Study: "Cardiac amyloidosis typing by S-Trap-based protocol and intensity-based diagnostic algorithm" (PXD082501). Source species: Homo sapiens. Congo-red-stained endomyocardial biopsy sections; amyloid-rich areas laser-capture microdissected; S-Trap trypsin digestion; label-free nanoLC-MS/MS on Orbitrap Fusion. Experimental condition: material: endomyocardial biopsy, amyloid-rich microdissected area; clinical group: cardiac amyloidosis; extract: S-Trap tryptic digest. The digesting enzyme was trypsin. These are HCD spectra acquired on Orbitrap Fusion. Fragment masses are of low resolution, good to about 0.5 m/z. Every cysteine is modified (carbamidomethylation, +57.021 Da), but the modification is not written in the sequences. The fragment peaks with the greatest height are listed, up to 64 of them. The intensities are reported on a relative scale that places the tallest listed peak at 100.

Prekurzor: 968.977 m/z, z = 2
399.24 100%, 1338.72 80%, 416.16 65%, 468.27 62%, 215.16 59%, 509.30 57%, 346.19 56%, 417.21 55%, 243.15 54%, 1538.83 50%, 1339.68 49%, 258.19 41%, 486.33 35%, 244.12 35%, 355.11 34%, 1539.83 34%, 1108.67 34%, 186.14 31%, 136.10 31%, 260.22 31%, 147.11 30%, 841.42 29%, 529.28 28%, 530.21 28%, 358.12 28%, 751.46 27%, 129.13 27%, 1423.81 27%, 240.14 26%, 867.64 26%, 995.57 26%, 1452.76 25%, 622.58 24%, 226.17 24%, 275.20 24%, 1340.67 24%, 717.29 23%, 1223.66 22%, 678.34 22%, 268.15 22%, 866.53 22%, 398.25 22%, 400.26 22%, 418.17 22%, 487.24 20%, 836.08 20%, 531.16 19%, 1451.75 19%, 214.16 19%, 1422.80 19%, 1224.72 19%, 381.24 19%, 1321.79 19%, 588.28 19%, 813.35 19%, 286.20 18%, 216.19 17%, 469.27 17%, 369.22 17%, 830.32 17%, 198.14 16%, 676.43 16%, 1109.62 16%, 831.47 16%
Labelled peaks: 147.11 -> y1, 275.20 -> y2, 346.19 -> y3, 509.30 -> y4, 622.58 -> y5, 751.46 -> y6, 866.53 -> y7, 995.57 -> y8, 1108.67 -> y9, 1223.66 -> y10, 1338.72 -> y11, 1451.75 -> y12, 1538.83 -> y13, 243.15 -> b2, 399.24 -> b3, 486.33 -> b4, 129.13 -> y1-H2O, 258.19 -> y2-NH3, 226.17 -> b2-NH3, 381.24 -> b3-H2O, 468.27 -> b4-H2O, 215.16 -> a2, 136.10 -> immonium Y, 400.26 -> b3 13C, 1109.62 -> y9 13C, 1224.72 -> y10 13C, 1339.68 -> y11 13C, 1539.83 -> y13 13C
Ranking:
  LEK[Formyl]SIDDLEDELYAQK	good, 90%
Molecular formula: C84H133N19O33; Theoretical neutral mass: 1935.9313 Da; Share of listed intensity explained: 54%; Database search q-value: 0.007; Protein match: Tropomyosin alpha-1 chain (TPM1, P09493); Residues: 249-264; Taxon: Homo sapiens; Neutral mass: 1935.939 Da; Residues whose order the peaks leave open: L1-E2